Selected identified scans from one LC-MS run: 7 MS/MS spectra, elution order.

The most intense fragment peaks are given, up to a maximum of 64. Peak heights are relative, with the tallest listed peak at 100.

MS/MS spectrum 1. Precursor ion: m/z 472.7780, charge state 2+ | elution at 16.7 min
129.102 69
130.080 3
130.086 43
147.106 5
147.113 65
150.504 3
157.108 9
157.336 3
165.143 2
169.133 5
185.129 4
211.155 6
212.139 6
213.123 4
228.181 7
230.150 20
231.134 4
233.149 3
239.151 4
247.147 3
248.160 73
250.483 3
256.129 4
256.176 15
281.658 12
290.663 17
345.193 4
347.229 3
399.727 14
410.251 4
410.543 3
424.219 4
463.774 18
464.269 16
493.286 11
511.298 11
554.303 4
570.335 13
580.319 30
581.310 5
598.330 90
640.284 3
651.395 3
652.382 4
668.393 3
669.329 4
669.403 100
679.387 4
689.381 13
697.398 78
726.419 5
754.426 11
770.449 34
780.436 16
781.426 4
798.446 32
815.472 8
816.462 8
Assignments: 147.11 = y1 +K | 248.16 = y2 +T | 347.23 = y3 +V | 689.38 = y7 | 345.19 = y7++ | 256.18 = b2 +RV | 410.25 = b4 +PG | 511.30 = b5 +T | 598.33 = b6 +S | 697.40 = b7 +V | 798.45 = b8 +T | 399.73 = b8++ | 129.10 = y1-H2O | 130.09 = y1-NH3 | 230.15 = y2-H2O | 231.13 = y2-NH3 | 239.15 = b2-NH3 | 493.29 = b5-H2O | 247.15 = b5-H2O++ | 580.32 = b6-H2O | 290.66 = b6-H2O++ | 679.39 = b7-H2O | 780.44 = b8-H2O | 781.43 = b8-NH3 | 228.18 = a2 | 570.34 = a6 | 669.40 = a7 | 770.45 = a8 | 463.77 = precursor-H2O++ | 464.27 = precursor-NH3++ | 256.13 = internal PGT
Peptide call: RVPGTSVTK - 0.99
Mods: none | Precursor error: -3.8 ppm | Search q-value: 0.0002 | Order not shown by the fragments: R1-V2, P3-G4

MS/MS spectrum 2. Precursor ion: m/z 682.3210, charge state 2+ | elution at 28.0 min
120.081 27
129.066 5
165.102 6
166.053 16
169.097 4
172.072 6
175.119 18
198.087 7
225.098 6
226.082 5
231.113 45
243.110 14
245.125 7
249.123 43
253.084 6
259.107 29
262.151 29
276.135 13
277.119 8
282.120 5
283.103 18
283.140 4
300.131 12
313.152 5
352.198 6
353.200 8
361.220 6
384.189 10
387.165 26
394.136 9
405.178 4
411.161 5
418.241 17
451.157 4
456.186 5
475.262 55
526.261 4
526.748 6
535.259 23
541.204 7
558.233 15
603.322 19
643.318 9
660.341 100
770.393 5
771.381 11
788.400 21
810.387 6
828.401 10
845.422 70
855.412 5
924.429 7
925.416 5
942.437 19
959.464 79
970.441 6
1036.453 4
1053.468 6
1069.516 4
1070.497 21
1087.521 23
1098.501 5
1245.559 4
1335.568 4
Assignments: 175.12 = y1 +R | 262.15 = y2 +S | 361.22 = y3 +V | 418.24 = y4 +G | 475.26 = y5 +G | 603.32 = y6 +Q | 660.34 = y7 +G | 788.40 = y8 +Q | 845.42 = y9 +G | 959.46 = y10 +N | 1087.52 = y11 +Q | 277.12 = b2 +EF | 405.18 = b3 +Q | 245.13 = y2-NH3 | 643.32 = y7-NH3 | 770.39 = y8-H2O | 771.38 = y8-NH3 | 828.40 = y9-NH3 | 942.44 = y10-NH3 | 1069.52 = y11-H2O | 1070.50 = y11-NH3 | 535.26 = y11-H2O++ | 259.11 = b2-H2O | 387.17 = b3-H2O | 558.23 = b5-H2O | 249.12 = a2 | 172.07 = internal NG | 243.11 = internal QN | 276.14 = internal FQ | 300.13 = internal QNG | 120.08 = imm. F
Peptide call: EFQNGQGQGGVSR - 0.99
Mods: none | Precursor error: -0.1 ppm | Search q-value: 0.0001 | Order not shown by the fragments: E1-F2

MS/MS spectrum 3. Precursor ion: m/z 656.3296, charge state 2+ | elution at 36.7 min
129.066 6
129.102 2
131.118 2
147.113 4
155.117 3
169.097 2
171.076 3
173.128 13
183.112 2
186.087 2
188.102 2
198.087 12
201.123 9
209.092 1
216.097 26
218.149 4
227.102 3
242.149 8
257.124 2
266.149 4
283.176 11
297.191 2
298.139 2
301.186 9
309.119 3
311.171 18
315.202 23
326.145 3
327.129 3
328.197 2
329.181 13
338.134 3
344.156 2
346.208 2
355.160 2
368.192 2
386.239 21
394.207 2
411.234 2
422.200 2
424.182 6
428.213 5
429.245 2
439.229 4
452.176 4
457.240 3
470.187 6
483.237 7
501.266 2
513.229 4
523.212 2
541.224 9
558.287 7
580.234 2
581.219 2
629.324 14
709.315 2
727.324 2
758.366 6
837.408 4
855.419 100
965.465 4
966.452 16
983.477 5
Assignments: 147.11 = y1 +K | 218.15 = y2 +A | 315.20 = y3 +P | 386.24 = y4 +A | 501.27 = y5 +D | 558.29 = y6 +G | 629.32 = y7 +A | 758.37 = y8 +E | 855.42 = y9 +P | 428.21 = y9++ | 983.48 = y10 +Q | 129.07 = b2 +GA | 216.10 = b3 +S | 329.18 = b4 +L | 457.24 = b5 +Q | 129.10 = y1-H2O | 201.12 = y2-NH3 | 297.19 = y3-H2O | 837.41 = y9-H2O | 965.47 = y10-H2O | 966.45 = y10-NH3 | 483.24 = y10-H2O++ | 198.09 = b3-H2O | 311.17 = b4-H2O | 439.23 = b5-H2O | 188.10 = a3 | 301.19 = a4 | 429.25 = a5 | 169.10 = internal AP | 209.09 = internal PE-H2O | 227.10 = internal PE | 242.15 = internal LQ | 298.14 = internal PEA | 355.16 = internal QPE | 470.19 = internal PEAGD | 541.22 = internal PEAGDA
Peptide call: GASLQPEAGDAPAK - 0.99
Mods: none | Precursor error: -1.5 ppm | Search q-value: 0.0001 | Order not shown by the fragments: G1-A2

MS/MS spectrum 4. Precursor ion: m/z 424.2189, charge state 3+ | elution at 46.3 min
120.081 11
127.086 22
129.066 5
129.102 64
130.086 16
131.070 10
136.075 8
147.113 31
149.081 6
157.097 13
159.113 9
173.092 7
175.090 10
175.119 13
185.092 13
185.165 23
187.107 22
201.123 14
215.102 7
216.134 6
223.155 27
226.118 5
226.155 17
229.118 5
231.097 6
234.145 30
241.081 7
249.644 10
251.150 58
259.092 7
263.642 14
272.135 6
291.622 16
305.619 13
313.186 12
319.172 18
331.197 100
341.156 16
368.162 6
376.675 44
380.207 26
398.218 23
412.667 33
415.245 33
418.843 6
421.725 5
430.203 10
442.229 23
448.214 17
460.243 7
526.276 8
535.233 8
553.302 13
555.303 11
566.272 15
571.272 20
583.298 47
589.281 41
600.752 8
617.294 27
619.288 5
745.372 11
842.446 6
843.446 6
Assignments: 147.11 = y1 +K | 234.15 = y2 +S | 331.20 = y3 +P | 460.24 = y4 +E | 589.28 = y5 +E | 745.37 = y7 +GV | 251.15 = b2 +HL | 398.22 = b3 +F | 526.28 = b4 +Q | 263.64 = b4++ | 583.30 = b5 +G | 129.10 = y1-H2O | 130.09 = y1-NH3 | 216.13 = y2-H2O | 313.19 = y3-H2O | 157.10 = y3-H2O++ | 442.23 = y4-H2O | 571.27 = y5-H2O | 380.21 = b3-H2O | 566.27 = b5-NH3 | 223.16 = a2 | 555.30 = a5 | 185.09 = internal PS | 201.12 = internal VE-CO | 229.12 = internal VE | 231.10 = internal EE-CO | 241.08 = internal EE-H2O | 259.09 = internal EE | 120.08 = imm. F
Peptide call: HLFQGVEEPSK - 0.99
Mods: none | Precursor error: -0.4 ppm | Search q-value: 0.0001 | Order not shown by the fragments: H1-L2

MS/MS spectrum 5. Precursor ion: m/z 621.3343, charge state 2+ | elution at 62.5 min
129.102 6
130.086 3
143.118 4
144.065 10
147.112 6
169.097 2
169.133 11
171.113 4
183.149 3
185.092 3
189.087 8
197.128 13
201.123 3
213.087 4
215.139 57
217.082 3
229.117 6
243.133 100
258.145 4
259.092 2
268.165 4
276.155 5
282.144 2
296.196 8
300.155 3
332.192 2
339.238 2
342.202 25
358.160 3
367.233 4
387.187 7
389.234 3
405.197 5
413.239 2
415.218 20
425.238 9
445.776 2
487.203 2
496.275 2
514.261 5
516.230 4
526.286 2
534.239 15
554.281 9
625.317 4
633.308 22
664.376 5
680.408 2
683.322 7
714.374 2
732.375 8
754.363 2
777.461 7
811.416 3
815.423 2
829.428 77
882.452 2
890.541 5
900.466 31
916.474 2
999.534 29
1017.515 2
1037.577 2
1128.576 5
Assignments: 147.11 = y1 +K | 276.16 = y2 +E | 405.20 = y3 +E | 534.24 = y4 +E | 633.31 = y5 +V | 732.38 = y6 +V | 829.43 = y7 +P | 415.22 = y7++ | 900.47 = y8 +A | 999.53 = y9 +V | 1128.58 = y10 +E | 243.13 = b2 +LE | 342.20 = b3 +V | 413.24 = b4 +A | 129.10 = y1-H2O | 130.09 = y1-NH3 | 258.15 = y2-H2O | 387.19 = y3-H2O | 516.23 = y4-H2O | 811.42 = y7-H2O | 882.45 = y8-H2O | 215.14 = a2 | 143.12 = internal VA-CO | 169.10 = internal AP | 169.13 = internal PV-CO | 171.11 = internal VA | 197.13 = internal PV | 201.12 = internal EV-CO | 229.12 = internal EV | 259.09 = internal EE | 268.17 = internal VAP | 282.14 = internal EVA-H2O | 296.20 = internal PVV | 300.16 = internal EVA | 358.16 = internal VEE | 367.23 = internal VAPV | 425.24 = internal PVVE | 487.20 = internal VEEE | 554.28 = internal PVVEE | 683.32 = internal PVVEEE
Peptide call: LEVAPVVEEEK - 0.99
Mods: none | Precursor error: -0.8 ppm | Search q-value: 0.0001 | Order not shown by the fragments: none

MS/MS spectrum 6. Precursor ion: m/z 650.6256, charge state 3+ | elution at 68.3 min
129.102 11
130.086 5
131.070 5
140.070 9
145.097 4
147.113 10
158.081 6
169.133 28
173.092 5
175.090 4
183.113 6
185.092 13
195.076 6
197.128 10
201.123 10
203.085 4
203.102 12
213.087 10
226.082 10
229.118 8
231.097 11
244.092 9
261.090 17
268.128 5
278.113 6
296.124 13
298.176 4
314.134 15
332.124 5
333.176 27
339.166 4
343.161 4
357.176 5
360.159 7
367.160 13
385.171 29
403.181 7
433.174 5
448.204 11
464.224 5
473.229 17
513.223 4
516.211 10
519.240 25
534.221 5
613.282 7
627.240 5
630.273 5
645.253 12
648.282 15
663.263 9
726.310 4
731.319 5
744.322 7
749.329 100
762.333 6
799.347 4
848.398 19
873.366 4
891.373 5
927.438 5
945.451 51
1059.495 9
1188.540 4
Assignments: 147.11 = y1 +K | 333.18 = y3 +GE | 448.20 = y4 +D | 519.24 = y5 +A | 648.28 = y6 +E | 749.33 = y7 +T | 848.40 = y8 +V | 945.45 = y9 +P | 473.23 = y9++ | 1059.50 = y10 +N | 1188.54 = y11 +E | 231.10 = b2 +ET | 403.18 = b4 +TA | 534.22 = b5 +M | 663.26 = b6 +E | 762.33 = b7 +V | 891.37 = b8 +E | 129.10 = y1-H2O | 130.09 = y1-NH3 | 630.27 = y6-H2O | 731.32 = y7-H2O | 927.44 = y9-H2O | 464.22 = y9-H2O++ | 213.09 = b2-H2O | 314.13 = b3-H2O | 385.17 = b4-H2O | 516.21 = b5-H2O | 645.25 = b6-H2O | 744.32 = b7-H2O | 873.37 = b8-H2O | 203.10 = a2 | 145.10 = internal TA-CO | 169.13 = internal PV-CO | 173.09 = internal TA | 175.09 = internal AM-CO | 183.11 = internal VT-H2O | 197.13 = internal PV | 201.12 = internal VT | 203.09 = internal AM | 226.08 = internal EN-H2O | 229.12 = internal EV | 244.09 = internal EN | 261.09 = internal ME | 298.18 = internal PVT | 343.16 = internal VEN | 360.16 = internal MEV | 433.17 = internal TAME | 613.28 = internal PVTEAD
Peptide call: ETTAMEVENPVTEADGEK - 0.99
Mods: none | Precursor error: -1.1 ppm | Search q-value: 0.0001 | Order not shown by the fragments: E1-T2, T3-A4, G16-E17

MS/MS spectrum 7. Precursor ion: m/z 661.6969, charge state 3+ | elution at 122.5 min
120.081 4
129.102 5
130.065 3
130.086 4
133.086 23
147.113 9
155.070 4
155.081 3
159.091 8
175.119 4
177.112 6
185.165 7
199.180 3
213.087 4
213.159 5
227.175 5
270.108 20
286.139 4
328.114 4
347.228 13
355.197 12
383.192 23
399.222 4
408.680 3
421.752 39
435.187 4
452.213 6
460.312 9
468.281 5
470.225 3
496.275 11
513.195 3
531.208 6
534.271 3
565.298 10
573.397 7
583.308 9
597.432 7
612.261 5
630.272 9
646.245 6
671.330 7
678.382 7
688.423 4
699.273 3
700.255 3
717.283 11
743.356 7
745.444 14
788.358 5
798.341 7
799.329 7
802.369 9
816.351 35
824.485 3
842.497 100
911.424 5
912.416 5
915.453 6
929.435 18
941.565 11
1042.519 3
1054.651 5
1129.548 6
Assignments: 147.11 = y1 +K | 347.23 = y3 +SI | 460.31 = y4 +I | 573.40 = y5 +I | 688.42 = y6 +D | 745.44 = y7 +G | 842.50 = y8 +P | 421.75 = y8++ | 941.57 = y9 +V | 1054.65 = y10 +L | 646.25 = b5 | 717.28 = b6 +A | 816.35 = b7 +V | 929.44 = b8 +I | 1042.52 = b9 +L | 129.10 = y1-H2O | 130.09 = y1-NH3 | 824.49 = y8-H2O | 699.27 = b6-H2O | 700.26 = b6-NH3 | 798.34 = b7-H2O | 799.33 = b7-NH3 | 911.42 = b8-H2O | 912.42 = b8-NH3 | 788.36 = a7 | 155.08 = internal PG | 185.17 = internal VI-CO | 199.18 = internal IL-CO | 213.16 = internal VI | 227.18 = internal IL | 270.11 = internal PGD | 286.14 = internal DAV | 383.19 = internal PGDI | 399.22 = internal DAVI | 496.28 = internal PGDII | 583.31 = internal PGDIIS | 159.09 = imm. W
Peptide call: WSEQDAVILVPGDIISIK - 0.99
Mods: none | Precursor error: -1.8 ppm | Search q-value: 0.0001 | Order not shown by the fragments: W1-D5, S16-I17

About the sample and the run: Material from Marchantia polymorpha was analysed. Digestion enzyme: trypsin. Spectra were acquired by HCD fragmentation; the instrument was Orbitrap Exploris 480.